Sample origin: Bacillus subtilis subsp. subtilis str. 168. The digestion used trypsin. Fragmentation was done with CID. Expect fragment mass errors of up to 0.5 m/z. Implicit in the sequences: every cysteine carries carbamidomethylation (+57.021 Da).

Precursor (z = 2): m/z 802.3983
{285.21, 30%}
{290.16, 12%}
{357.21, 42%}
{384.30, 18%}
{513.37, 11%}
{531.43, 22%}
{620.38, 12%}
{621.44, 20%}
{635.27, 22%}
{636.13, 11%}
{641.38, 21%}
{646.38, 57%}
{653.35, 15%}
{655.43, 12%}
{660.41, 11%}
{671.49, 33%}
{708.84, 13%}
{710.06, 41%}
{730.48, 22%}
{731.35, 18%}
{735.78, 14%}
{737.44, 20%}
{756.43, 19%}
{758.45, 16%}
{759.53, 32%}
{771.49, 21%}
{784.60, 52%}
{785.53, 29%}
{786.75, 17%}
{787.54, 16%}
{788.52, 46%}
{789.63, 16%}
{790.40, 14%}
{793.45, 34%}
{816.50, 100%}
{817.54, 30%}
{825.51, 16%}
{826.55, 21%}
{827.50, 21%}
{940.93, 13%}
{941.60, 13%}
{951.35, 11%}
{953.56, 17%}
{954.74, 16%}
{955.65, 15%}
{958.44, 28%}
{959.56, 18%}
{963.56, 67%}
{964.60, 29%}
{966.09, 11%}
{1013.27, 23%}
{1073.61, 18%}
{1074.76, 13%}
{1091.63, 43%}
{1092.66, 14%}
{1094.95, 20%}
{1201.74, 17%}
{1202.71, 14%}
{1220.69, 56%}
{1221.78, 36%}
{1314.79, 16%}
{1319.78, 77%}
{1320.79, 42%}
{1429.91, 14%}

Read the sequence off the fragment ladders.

Precursor m/z 802.3983, charge 2+, neutral mass 1602.782 Da.

The y series is read from the C-terminus and starts from water plus a proton (19.018):
y2 290.16: +271.14 = a gap that could be D + R
y4 531.43: +241.27 = a gap that could be K/Q + L/I
y5 646.38: +114.95 = D
y6 759.53: +113.15 = L/I
y7 816.50: +56.97 = G
y8 963.56: +147.06 = F
y9 1091.63: +128.07 = K/Q
y10 1220.69: +129.06 = E
y11 1319.78: +99.09 = V
Delta mass, final y ion to intact peptide (MH+): 284.01 = a gap that could be F + H, or H + M(+15.99), or K/Q + R

The b ions, taken from the N-terminus, build up from a proton (1.007):
b ion 285.21: +284.20 = a gap that could be F + H, or H + M(+15.99), or K/Q + R
b ion 384.30: +99.09 = V
b ion 513.37: +129.07 = E
b ion 641.38: +128.01 = K/Q
b ion 788.52: +147.14 = F
b ion 958.44: +169.92 = a gap that could be A + V, or G + L/I
b ion 1073.61: +115.17 = D
b ion 1201.74: +128.13 = K/Q
b ion 1314.79: +113.05 = L/I
b ion 1429.91: +115.12 = D
What remains between the final b ion and the whole peptide (MH+, less water)? 155.87 = R

So far the sequence reads [gap 284.20]VE(K/Q)FGLD(K/Q)LDR, with masses in place of the unread parts. L is written for L/I.

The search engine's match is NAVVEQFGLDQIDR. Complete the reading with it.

- NAV: calculated 284.148, observed 284.20
The peptide's calculated mass is 1602.800 Da.

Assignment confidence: 0.90
Interpreted peaks: 290.16 y2 | 531.43 y4 | 646.38 y5 | 759.53 y6 | 816.50 y7 | 963.56 y8 | 1091.63 y9 | 1220.69 y10 | 1319.78 y11 | 660.41 y11^2+ | 710.06 y12^2+ | 285.21 b3 | 384.30 b4 | 513.37 b5 | 641.38 b6 | 788.52 b7 | 958.44 b9 | 1073.61 b10 | 1201.74 b11 | 1314.79 b12 | 1429.91 b13 | 771.49 b7-17 | 827.50 b8-18 | 941.60 b9-17 | 793.45 prec-18^2+ | 789.63 b7 isotope | 817.54 y7 isotope | 959.56 b9 isotope | 964.60 y8 isotope | 1074.76 b10 isotope | 1092.66 y9 isotope | 1202.71 b11 isotope | 1221.78 y10 isotope | 1320.79 y11 isotope